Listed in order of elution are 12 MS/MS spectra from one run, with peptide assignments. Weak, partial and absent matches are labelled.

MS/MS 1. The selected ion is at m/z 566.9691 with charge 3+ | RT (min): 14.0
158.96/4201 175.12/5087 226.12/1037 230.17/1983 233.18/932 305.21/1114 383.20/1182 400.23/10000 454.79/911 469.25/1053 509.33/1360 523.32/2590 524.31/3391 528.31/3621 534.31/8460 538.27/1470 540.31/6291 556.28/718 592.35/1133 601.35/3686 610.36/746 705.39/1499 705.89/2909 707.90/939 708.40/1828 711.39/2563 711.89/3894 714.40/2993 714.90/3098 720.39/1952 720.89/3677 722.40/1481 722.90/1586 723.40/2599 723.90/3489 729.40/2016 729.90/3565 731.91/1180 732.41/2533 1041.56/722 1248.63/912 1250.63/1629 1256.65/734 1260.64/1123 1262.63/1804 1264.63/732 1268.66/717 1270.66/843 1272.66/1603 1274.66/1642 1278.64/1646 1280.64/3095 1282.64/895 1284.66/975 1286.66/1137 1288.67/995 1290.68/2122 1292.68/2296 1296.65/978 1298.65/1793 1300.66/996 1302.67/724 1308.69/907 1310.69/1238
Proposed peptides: {"[+304.2071]-GK[+304.2071]GGHSS[+79.9663]PQR": "98%"}
PTMs: a TMTpro tag on the N-terminus, a TMTpro tag on K2 and phosphorylation on S7
Theoretical neutral mass: 1697.8860 Da
Precursor mass error: -0.3 ppm
Neutral mass: 1697.885 Da
Interpreted peaks:
y1: 175.12
intact tag: 305.21
y3-NH3: 383.20
y3: 400.23
b4(2+): 454.79
y4-H3PO4: 469.25
b5(2+): 523.32
precursor-H3PO4(3+): 534.31
y5-H3PO4: 556.28
b7-H3PO4(2+): 601.35
b7-NH3: 1282.64

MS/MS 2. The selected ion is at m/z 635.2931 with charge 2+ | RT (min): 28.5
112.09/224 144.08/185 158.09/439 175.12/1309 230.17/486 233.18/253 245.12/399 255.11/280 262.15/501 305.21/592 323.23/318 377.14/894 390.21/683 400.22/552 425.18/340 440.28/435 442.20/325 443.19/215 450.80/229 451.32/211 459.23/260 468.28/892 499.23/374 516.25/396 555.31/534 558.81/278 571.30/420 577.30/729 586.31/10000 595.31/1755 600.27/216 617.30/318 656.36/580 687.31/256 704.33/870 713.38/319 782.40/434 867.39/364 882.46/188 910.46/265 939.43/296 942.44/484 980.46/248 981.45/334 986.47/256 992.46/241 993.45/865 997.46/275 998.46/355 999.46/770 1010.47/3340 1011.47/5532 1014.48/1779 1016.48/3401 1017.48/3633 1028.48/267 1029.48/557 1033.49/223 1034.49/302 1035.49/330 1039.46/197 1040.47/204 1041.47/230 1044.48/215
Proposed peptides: {"[+304.2071]-YSTGS[+79.9663]QSR": "99%"}
PTMs: a TMTpro tag on the N-terminus and phosphorylation on S5
Theoretical neutral mass: 1268.5723 Da
Precursor mass error: -0.5 ppm
Neutral mass: 1268.572 Da
Interpreted peaks:
Imm-R-NH3: 112.09
y1-NH3: 158.09
y1: 175.12
y2-NH3: 245.12
y2: 262.15
intact tag: 305.21
y3: 390.21
a1: 440.28
y4-H3PO4: 459.23
b1: 468.28
y5-H3PO4: 516.25
b2: 555.31
precursor-H3PO4(2+): 586.31
y6-H3PO4: 617.30
b3: 656.36
y7-H3PO4: 704.33
b4: 713.38
b5-H3PO4: 782.40
b6-H3PO4: 910.46

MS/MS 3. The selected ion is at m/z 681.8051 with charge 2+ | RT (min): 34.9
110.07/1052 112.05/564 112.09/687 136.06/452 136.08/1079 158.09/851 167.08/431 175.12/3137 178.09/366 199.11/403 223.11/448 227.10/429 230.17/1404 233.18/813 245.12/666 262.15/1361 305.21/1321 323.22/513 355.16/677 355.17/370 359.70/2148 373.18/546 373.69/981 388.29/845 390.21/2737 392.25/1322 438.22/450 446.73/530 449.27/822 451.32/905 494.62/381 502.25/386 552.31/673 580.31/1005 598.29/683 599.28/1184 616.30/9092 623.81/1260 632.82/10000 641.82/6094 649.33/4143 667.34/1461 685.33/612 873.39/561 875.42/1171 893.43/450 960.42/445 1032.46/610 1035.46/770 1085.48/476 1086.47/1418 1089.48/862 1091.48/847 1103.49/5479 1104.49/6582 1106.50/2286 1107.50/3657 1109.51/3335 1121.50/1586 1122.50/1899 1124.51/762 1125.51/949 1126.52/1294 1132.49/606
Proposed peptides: {"[+304.2071]-SGMS[+79.9663]PEQSR": "99%"}
PTMs: a TMTpro tag on the N-terminus and phosphorylation on S4
Theoretical neutral mass: 1361.5971 Da
Precursor mass error: -1.1 ppm
Neutral mass: 1361.596 Da
Interpreted peaks:
Imm-R-NH3: 112.09
y1-NH3: 158.09
y1: 175.12
int PE-CO: 199.11
int PE: 227.10
y2-NH3: 245.12
y2: 262.15
intact tag: 305.21
int PEQ: 355.16
y3-NH3: 373.18
y3: 390.21
b1: 392.25
b2: 449.27
a3: 552.31
b3: 580.31
y5-H2O: 598.29
y5-NH3: 599.28
y5: 616.30
precursor-H3PO4(2+): 632.82
b4-H3PO4: 649.33
y6-H3PO4: 685.33
y8-H3PO4: 873.39
b6-H3PO4: 875.42

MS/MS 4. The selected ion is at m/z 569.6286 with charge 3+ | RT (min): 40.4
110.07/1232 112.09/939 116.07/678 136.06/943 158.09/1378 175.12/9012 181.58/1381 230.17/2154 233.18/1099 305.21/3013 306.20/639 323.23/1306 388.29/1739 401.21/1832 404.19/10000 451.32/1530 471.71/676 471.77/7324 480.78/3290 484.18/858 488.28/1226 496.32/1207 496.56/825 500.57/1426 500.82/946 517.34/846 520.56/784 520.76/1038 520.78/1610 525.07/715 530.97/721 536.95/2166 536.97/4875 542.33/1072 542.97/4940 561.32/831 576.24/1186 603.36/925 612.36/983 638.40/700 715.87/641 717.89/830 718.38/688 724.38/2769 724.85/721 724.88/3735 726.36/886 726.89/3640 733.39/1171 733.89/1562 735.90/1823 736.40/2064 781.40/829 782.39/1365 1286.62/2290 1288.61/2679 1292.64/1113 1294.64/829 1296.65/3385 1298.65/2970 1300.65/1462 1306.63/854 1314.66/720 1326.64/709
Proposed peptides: {"[+304.2071]-GGS[+79.9663]LK[+304.2071]GDGGDR": "99%"}
PTMs: a TMTpro tag on the N-terminus, phosphorylation on S3 and a TMTpro tag on K5
Theoretical neutral mass: 1705.8646 Da
Precursor mass error: -0.3 ppm
Neutral mass: 1705.864 Da
Interpreted peaks:
Imm-R-NH3: 112.09
y1-NH3: 158.09
y1: 175.12
intact tag: 305.21
y4: 404.19
b3-H3PO4: 488.28
b5-H3PO4(2+): 517.34
precursor-H3PO4(3+): 536.97
y8(2+): 561.32
y6: 576.24
b7-H3PO4(2+): 603.36
b10-H3PO4(2+): 717.89
y9: 1288.61

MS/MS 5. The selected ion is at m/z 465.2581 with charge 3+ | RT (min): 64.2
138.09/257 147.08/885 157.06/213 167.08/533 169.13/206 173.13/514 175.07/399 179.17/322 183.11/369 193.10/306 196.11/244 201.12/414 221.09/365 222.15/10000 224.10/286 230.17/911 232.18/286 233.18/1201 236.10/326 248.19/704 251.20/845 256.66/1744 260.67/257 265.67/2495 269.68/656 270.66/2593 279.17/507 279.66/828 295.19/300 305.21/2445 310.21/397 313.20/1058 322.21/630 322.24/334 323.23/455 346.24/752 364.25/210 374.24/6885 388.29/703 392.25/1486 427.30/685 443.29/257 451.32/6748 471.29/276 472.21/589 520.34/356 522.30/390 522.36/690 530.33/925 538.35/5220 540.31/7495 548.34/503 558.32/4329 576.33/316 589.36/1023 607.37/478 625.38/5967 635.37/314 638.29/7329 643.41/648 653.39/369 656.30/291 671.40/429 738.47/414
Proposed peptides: {"[+304.2071]-S[+79.9663]PSLSSK[+304.2071]": "98%"}
PTMs: a TMTpro tag on the N-terminus, phosphorylation on S1 and a TMTpro tag on K7
Theoretical neutral mass: 1392.7511 Da
Precursor mass error: +1.0 ppm
Neutral mass: 1392.752 Da
Interpreted peaks:
y2-H2O(2+): 260.67
y2(2+): 269.68
intact tag: 305.21
y1: 451.32
b2-H3PO4: 471.29
b1: 472.21
y2-H2O: 520.34
y2: 538.35
b3-H3PO4: 558.32
y3-H2O: 607.37
y3: 625.38
b3-H2O: 638.29
b3: 656.30
b4-H3PO4: 671.40
y4: 738.47

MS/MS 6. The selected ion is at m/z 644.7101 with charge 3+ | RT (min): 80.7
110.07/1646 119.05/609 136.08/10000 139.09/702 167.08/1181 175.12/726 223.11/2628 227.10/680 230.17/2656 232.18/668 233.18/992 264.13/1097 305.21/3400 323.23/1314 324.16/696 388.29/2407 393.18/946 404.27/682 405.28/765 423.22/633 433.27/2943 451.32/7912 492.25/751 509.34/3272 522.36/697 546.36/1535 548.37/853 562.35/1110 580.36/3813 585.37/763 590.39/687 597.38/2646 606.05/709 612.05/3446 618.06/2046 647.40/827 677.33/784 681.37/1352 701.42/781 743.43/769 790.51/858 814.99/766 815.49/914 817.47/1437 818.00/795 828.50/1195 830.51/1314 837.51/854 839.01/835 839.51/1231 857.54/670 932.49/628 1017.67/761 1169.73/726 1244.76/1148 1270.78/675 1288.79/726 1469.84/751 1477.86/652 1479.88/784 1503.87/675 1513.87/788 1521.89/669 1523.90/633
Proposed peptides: {"[+304.2071]-QITTS[+79.9663]PITVRK[+304.2071]": "85%", "[+304.2071]-QITT[+79.9663]SPITVRK[+304.2071]": "10%"}
Too few site-determining ions to place the modification firmly.
PTMs: a TMTpro tag on the N-terminus, phosphorylation on S5 and a TMTpro tag on K11
Theoretical neutral mass: 1931.1102 Da
Precursor mass error: -0.9 ppm
Neutral mass: 1931.108 Da
Interpreted peaks (first sequence):
intact tag: 305.21
y4(2+): 404.27
a1: 405.28
b1: 433.27
y1: 451.32
y6(2+): 509.34
b2: 546.36
y2-NH3: 590.39
precursor-H3PO4(3+): 612.05
b3: 647.40
y4-NH3: 790.51
b5-H3PO4: 817.47
y6: 1017.67
y9-H3PO4: 1288.79

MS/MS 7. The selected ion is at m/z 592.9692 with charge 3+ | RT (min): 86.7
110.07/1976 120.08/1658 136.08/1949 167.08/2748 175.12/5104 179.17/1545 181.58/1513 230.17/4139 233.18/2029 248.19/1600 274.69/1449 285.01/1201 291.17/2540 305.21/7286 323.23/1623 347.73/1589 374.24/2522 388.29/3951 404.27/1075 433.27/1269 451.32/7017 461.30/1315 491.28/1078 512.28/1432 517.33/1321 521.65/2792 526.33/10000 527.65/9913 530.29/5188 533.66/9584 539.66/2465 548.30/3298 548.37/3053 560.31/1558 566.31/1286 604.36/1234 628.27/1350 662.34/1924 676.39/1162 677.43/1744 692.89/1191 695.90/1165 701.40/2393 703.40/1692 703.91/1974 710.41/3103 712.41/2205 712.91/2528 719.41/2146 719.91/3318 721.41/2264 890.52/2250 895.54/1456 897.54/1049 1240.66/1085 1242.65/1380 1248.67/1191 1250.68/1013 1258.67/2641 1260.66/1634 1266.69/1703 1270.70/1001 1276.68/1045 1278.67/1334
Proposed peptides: {"[+304.2071]-S[+79.9663]SS[+79.9663]PFLSK[+304.2071]R": "70%", "[+304.2071]-S[+79.9663]S[+79.9663]SPFLSK[+304.2071]R": "25%"}
Too few site-determining ions to place the modification firmly.
Neutral mass: 1775.886 Da
Interpreted peaks (first sequence):
Imm-F: 120.08
y1: 175.12
intact tag: 305.21
y3(2+): 347.73
y4(2+): 404.27
y6-H2O(2+): 517.33
y6(2+): 526.33
precursor-H3PO4(3+): 560.31
y8-H3PO4(2+): 604.36
b3-H3PO4: 628.27
y3-NH3: 677.43

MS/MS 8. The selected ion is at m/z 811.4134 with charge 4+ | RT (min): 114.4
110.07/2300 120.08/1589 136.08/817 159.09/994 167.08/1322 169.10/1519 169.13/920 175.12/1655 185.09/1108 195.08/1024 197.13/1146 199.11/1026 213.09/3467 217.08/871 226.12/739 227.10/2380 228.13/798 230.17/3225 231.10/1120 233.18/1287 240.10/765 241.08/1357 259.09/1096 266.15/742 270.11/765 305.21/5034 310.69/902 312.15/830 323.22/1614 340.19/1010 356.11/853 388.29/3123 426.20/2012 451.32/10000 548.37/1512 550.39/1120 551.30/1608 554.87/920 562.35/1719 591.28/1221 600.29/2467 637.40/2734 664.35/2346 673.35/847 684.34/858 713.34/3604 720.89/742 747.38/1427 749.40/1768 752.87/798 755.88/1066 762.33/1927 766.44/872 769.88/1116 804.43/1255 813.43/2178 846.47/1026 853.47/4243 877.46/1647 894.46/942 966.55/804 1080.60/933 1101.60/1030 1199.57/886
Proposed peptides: {"[+304.2071]-RQSST[+79.9663]PSAPELGQQPDVNISEWK[+304.2071]": "65%", "[+304.2071]-RQSS[+79.9663]TPSAPELGQQPDVNISEWK[+304.2071]": "15%", "[+304.2071]-RQSSTPS[+79.9663]APELGQQPDVNISEWK[+304.2071]": "15%", "[+304.2071]-RQS[+79.9663]STPSAPELGQQPDVNISEWK[+304.2071]": "5%"}
Too few site-determining ions to place the modification firmly.
Neutral mass: 3241.624 Da
Interpreted peaks (first sequence):
Imm-W: 159.09
int PS-H2O: 167.08
int AP: 169.10
int PS: 185.09
int PE-CO: 199.11
int PD: 213.09
int SE: 217.08
int QP: 226.12
int PE: 227.10
int NI: 228.13
intact tag: 305.21
y2-NH3(2+): 310.69
int PDV: 312.15
int PEL: 340.19
int PDVN: 426.20
y1: 451.32
b8-H3PO4(2+): 551.30
b8-H2O(2+): 591.28
b8(2+): 600.29
y2: 637.40
b10-H3PO4(2+): 664.35
b10(2+): 713.34
b11-H3PO4(2+): 720.89
y3: 766.44
b11(2+): 769.88
b13-H3PO4(2+): 813.43
b5-H3PO4: 846.47
y4: 853.47
b14-H3PO4(2+): 877.46
y5: 966.55
y6: 1080.60
b8-H3PO4: 1101.60
b8: 1199.57

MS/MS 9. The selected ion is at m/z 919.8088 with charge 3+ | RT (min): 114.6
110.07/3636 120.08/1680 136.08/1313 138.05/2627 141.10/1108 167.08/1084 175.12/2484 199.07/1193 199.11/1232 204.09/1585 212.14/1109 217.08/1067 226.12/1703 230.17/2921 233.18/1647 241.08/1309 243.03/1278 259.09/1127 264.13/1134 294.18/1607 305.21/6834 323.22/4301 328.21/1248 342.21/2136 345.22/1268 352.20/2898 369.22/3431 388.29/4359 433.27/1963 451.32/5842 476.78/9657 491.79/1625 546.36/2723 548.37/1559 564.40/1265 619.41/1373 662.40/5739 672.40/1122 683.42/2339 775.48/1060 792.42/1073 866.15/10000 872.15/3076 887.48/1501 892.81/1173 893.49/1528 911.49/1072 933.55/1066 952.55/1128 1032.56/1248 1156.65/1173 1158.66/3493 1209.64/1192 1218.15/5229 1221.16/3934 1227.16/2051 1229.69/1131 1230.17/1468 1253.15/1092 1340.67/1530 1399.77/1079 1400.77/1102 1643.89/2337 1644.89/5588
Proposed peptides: {"[+304.2071]-VERPPS[+79.9663]PFSM[+15.9949]APQASLPPVPPR": "90%"}
PTMs: a TMTpro tag on the N-terminus, phosphorylation on S6 and oxidation on M10
Theoretical neutral mass: 2756.4046 Da
Precursor mass error: +0.0 ppm
Neutral mass: 2756.405 Da
Interpreted peaks:
Imm-F: 120.08
y1: 175.12
int PPV: 294.18
intact tag: 305.21
b3(2+): 345.22
y3-NH3: 352.20
y3: 369.22
b6-H3PO4(2+): 476.78
y6: 662.40
b3-NH3: 672.40
y7: 775.48
y9: 933.55
b6-H3PO4: 952.55
y11: 1158.66
y12: 1229.69
y14-CH4SO: 1399.77
y14-CH4SO iso1: 1400.77
y16-CH4SO: 1643.89

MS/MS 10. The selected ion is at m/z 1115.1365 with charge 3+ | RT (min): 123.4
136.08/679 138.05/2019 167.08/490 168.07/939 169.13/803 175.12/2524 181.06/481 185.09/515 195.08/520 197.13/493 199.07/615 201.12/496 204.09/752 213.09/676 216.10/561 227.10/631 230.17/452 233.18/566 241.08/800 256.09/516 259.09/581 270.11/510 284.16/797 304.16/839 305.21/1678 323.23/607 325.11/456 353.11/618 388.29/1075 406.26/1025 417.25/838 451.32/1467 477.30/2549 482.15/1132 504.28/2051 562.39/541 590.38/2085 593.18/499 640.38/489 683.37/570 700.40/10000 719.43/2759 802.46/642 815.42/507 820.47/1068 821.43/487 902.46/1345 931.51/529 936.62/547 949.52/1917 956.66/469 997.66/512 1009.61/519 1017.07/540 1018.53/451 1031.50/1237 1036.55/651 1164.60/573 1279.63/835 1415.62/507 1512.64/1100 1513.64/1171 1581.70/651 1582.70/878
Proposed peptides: {"[+304.2071]-TALETESQDSAEPS[+79.9663]GS[+79.9663]EEESDPVSLER": "50%", "[+304.2071]-TALETESQDS[+79.9663]AEPSGS[+79.9663]EEESDPVSLER": "40%", "[+304.2071]-TALETESQDS[+79.9663]AEPS[+79.9663]GSEEESDPVSLER": "5%"}
Too few site-determining ions to place the modification firmly.
Neutral mass: 3342.388 Da
Interpreted peaks (first sequence):
int PV-CO: 169.13
y1: 175.12
int DP-CO: 185.09
int PV: 197.13
int SL: 201.12
int DP: 213.09
int SQ: 216.10
int EP: 227.10
int EE-H2O: 241.08
int EE: 259.09
int PVS: 284.16
y2: 304.16
intact tag: 305.21
b1: 406.26
y3: 417.25
b2: 477.30
y4: 504.28
a3: 562.39
b3: 590.38
y6-NH3: 683.37
y6: 700.40
b4: 719.43
b5-H2O: 802.46
y7: 815.42
b5: 820.47
y8: 902.46
b6-H2O: 931.51
b6: 949.52
b7-H2O: 1018.53
y9: 1031.50
b7: 1036.55
b8: 1164.60
b9: 1279.63
y13-H3PO4: 1415.62

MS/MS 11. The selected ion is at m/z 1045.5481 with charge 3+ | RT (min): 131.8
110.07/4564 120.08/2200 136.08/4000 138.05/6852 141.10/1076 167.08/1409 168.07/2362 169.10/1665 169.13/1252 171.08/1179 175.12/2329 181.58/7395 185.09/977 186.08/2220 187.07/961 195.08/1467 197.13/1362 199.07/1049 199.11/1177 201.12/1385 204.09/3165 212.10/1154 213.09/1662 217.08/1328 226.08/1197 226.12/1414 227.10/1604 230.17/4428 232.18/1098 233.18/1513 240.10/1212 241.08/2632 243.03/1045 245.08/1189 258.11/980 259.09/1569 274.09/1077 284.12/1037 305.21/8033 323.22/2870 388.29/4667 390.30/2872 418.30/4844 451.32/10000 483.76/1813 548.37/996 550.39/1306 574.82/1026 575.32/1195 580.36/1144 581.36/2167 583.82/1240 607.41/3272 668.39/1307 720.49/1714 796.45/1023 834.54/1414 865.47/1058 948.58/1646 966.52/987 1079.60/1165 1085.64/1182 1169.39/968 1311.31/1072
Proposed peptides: {"[+304.2071]-IYSQS[+79.9663]TLSLSTVANEAHNNLGVK[+304.2071]": "70%", "[+304.2071]-IYSQST[+79.9663]LSLSTVANEAHNNLGVK[+304.2071]": "25%"}
Too few site-determining ions to place the modification firmly.
Neutral mass: 3133.622 Da
Interpreted peaks (first sequence):
Imm-H: 110.07
Imm-Y: 136.08
intact tag: 305.21
a1: 390.30
b1: 418.30
y1: 451.32
y2: 550.39
b2: 581.36
y3: 607.41
b3: 668.39
y4: 720.49
b4: 796.45
y5: 834.54
b5-H3PO4: 865.47
y6: 948.58
b6-H3PO4: 966.52
b7-H3PO4: 1079.60
y7: 1085.64

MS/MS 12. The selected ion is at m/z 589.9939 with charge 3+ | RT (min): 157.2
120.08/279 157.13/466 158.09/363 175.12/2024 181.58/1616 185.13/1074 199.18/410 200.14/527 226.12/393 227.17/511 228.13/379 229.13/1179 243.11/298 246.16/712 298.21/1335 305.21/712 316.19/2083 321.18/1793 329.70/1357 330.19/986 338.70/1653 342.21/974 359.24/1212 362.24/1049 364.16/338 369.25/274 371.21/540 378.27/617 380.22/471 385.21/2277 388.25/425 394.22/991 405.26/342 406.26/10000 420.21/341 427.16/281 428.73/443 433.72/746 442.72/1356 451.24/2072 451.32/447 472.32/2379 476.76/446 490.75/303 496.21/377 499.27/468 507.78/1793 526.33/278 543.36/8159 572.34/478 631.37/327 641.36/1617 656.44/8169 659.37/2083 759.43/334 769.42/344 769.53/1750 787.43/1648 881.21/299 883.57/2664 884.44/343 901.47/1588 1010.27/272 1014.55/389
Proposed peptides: {"[+304.2071]-TPS[+79.9663]SQNLLALLAR": "65%", "[+304.2071]-TPSS[+79.9663]QNLLALLAR": "25%"}
Too few site-determining ions to place the modification firmly.
Neutral mass: 1766.960 Da
Interpreted peaks (first sequence):
int LA-CO: 157.13
y1-NH3: 158.09
y1: 175.12
int LA: 185.13
int LL-CO: 199.18
int NL-CO: 200.14
int LL: 227.17
int NL: 228.13
y2-NH3: 229.13
int QN: 243.11
y2: 246.16
int LLA: 298.21
intact tag: 305.21
y3-NH3: 342.21
y3: 359.24
int ALLA: 369.25
a1: 378.27
b1: 406.26
y4: 472.32
y5-NH3: 526.33
y5: 543.36
b3-H3PO4: 572.34
y6: 656.44
b4-H3PO4: 659.37
y7: 769.53
b5-H3PO4: 787.43
y8: 883.57
b6-H3PO4: 901.47
b7-H3PO4: 1014.55

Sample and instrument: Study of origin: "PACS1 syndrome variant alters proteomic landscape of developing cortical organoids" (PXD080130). The sample was obtained from Homo sapiens. Recorded for this sample: material: cortical organoids. Enzymatic digestion was performed using trypsin. These are HCD spectra acquired on Orbitrap Fusion Lumos.